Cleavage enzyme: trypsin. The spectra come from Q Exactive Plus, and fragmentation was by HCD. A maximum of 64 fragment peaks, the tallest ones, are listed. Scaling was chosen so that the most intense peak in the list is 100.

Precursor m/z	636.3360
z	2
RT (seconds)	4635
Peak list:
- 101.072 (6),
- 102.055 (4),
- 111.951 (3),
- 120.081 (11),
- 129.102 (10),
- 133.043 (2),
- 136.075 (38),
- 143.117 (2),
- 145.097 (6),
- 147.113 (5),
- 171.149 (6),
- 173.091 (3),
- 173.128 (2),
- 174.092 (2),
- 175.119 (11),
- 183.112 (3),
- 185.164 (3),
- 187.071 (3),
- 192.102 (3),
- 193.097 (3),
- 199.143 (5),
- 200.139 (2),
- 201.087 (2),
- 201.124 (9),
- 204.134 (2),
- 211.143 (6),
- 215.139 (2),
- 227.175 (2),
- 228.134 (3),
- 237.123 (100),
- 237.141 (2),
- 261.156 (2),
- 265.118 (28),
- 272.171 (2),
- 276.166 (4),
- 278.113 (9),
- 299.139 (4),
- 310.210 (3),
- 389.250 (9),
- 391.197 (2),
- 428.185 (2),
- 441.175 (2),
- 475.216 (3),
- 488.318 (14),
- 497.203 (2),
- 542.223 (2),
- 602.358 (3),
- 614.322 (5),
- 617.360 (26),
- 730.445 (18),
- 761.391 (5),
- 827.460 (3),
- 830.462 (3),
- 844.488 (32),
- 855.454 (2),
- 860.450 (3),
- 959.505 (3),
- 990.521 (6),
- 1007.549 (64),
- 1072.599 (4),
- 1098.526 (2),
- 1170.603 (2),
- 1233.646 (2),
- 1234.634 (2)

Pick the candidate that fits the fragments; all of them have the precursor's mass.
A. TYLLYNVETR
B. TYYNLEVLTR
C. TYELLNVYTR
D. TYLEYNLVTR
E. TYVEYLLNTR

The answer is TYYNLEVLTR, option B. Matched b and y ion counts: 6 for A, 12 for B, 5 for C, 7 for D and 5 for E.

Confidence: very strong
Peak assignments:
mz,ion
102.055,imm(E)
136.075,imm(Y)
175.119,y1
200.139,int(NL-28)
215.139,int(LT)
228.134,int(NL)
237.123,a2
265.118,b2
276.166,y2
278.113,int(YN)
389.250,y3
391.197,int(YNL)
428.185,b3
441.175,int(YYN)
488.318,y4
542.223,b4
617.360,y5
730.445,y6
827.460,y7-17
844.488,y7
990.521,y8-17
1007.549,y8
1170.603,y9